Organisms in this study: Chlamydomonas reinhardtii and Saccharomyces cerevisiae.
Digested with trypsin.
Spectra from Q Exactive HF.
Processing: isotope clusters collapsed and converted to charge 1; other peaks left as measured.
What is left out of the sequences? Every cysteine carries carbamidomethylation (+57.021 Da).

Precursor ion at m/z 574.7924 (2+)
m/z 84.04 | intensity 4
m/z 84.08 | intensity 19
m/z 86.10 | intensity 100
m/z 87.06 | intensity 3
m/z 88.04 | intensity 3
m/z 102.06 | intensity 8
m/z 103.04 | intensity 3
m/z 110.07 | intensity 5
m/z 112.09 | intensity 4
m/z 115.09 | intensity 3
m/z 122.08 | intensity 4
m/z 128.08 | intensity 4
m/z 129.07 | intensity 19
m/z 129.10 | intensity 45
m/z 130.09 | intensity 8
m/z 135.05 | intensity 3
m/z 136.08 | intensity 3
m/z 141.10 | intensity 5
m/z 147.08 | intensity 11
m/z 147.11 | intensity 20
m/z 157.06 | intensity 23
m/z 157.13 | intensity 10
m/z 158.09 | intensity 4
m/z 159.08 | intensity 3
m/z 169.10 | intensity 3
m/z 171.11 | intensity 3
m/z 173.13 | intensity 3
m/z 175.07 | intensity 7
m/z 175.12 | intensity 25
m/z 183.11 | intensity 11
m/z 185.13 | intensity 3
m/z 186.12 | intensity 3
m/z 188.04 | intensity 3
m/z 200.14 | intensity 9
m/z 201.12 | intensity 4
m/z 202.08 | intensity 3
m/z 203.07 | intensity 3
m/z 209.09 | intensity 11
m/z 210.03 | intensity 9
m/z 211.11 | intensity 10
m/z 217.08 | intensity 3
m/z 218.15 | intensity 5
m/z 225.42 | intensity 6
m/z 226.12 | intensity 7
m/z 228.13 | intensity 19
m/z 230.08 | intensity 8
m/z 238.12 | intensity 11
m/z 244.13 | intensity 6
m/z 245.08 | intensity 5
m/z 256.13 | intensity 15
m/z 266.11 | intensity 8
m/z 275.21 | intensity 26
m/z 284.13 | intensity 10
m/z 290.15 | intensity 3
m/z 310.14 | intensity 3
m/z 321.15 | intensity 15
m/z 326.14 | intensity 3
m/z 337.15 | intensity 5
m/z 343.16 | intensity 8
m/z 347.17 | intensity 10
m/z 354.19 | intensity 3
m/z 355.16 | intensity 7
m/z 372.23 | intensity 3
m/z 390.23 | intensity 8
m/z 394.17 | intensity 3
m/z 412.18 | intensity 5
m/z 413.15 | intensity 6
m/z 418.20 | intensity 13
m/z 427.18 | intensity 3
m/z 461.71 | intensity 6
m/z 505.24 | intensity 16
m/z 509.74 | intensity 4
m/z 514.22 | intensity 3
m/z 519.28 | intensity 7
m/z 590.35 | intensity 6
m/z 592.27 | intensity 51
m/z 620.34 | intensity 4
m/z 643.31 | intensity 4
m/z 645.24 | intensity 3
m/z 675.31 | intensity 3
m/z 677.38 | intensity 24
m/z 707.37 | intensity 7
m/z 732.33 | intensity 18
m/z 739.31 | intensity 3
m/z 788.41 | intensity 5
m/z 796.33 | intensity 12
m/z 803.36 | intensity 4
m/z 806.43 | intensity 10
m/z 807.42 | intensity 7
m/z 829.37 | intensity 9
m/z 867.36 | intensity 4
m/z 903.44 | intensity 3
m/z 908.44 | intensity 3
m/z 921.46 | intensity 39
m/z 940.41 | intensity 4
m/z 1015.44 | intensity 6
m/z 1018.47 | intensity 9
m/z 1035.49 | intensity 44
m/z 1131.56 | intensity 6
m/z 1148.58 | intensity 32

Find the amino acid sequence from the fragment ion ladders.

A neutral mass of 1147.570 Da follows from the precursor at m/z 574.7924 with charge 2+.

From the C-terminus, the y series, with water plus one proton (19.018) as its origin:
y1 147.11: +128.09 = K
y2 275.21: +128.10 = K
y3 390.23: +115.02 = D
y5 590.35: +200.12 = a gap consistent with L/I + S, or T + V
y6 677.38: +87.03 = S
y7 806.43: +129.05 = E
y8 921.46: +115.03 = D
y9 1035.49: +114.03 = N
Step from the final y ion to the whole peptide (MH+): 113.09 = L/I

Start at 1.007 (a proton) and follow the b series from the N-terminus:
b2 228.13: +227.12 = a gap consistent with A + R, or L/I + N, or Q + V
b3 343.16: +115.03 = D

Putting the steps together: LNDES<200.12>DKK. This is not a full sequence. L is written for L/I.

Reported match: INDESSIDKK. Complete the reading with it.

SI weighs 200.116, for the gap of 200.12.
Peptide mass: 1147.572 Da (calculated).

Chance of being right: 99%
Explained peaks: 86.10 -> imm. L/I, 129.10 -> y1-H2O, 1035.49 -> y9, 921.46 -> y8, 1148.58 -> precursor, 275.21 -> y2, 677.38 -> y6, 147.11 -> y1, 84.08 -> imm. K-NH3, 228.13 -> b2, 806.43 -> y7, 211.11 -> b2-NH3, 200.14 -> a2, 1018.47 -> y9-NH3, 343.16 -> b3, 102.06 -> imm. E, 130.09 -> y1-NH3, 390.23 -> y3, 590.35 -> y5, 788.41 -> y7-H2O, 84.04 -> imm. E-H2O, 509.74 -> y9-NH3²⁺, 88.04 -> imm. D, 326.14 -> b3-NH3, 903.44 -> y8-H2O, 87.06 -> imm. N